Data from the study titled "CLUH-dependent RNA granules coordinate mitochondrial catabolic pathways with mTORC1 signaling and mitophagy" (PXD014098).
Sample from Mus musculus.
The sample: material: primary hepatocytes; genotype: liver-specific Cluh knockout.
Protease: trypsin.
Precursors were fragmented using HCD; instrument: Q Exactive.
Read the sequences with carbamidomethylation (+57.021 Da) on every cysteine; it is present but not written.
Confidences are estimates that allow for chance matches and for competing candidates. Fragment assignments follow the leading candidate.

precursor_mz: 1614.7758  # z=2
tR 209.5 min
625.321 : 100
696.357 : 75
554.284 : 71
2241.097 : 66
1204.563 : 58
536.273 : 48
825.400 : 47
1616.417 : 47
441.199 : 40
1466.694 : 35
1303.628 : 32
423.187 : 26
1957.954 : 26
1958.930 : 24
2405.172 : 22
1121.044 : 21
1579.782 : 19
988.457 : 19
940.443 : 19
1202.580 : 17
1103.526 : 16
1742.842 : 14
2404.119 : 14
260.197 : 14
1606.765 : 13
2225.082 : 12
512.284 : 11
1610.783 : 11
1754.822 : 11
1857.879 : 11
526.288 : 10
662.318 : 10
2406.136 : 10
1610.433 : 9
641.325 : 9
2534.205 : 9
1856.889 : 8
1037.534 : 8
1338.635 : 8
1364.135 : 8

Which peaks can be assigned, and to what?
y2 +IK 260.197
y4 +HD 512.284
y5 +E 641.325
y8 +NGQ 940.443
y9 +Y 1103.526
y10 +T 1204.563
y11 +V 1303.628
y12 +Y 1466.694
y13 +L 1579.782
y14 +Y 1742.842
y15 +N 1856.889
y16 +T 1957.954
y19 +PSV 2241.097
y19^2 1121.044
y20^2 +Y 1202.580
b4 441.199
b5 +L 554.284
b6 +A 625.321
b7 +A 696.357
b8 +E 825.400
b9 +Y 988.457
b4-18 423.187
b5-18 536.273
a5 526.288
int. PSVTNY 662.318
y15 M+1 1857.879

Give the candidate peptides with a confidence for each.
(pyro)-QIDTLAAEYPSVTNYLYVTYNGQEHDIK
Certainty: 99%

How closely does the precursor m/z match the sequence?
The theoretical value, m/z 1614.7722, yields a relative error of +2.2 ppm.

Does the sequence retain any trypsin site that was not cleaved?
Zero missed sites.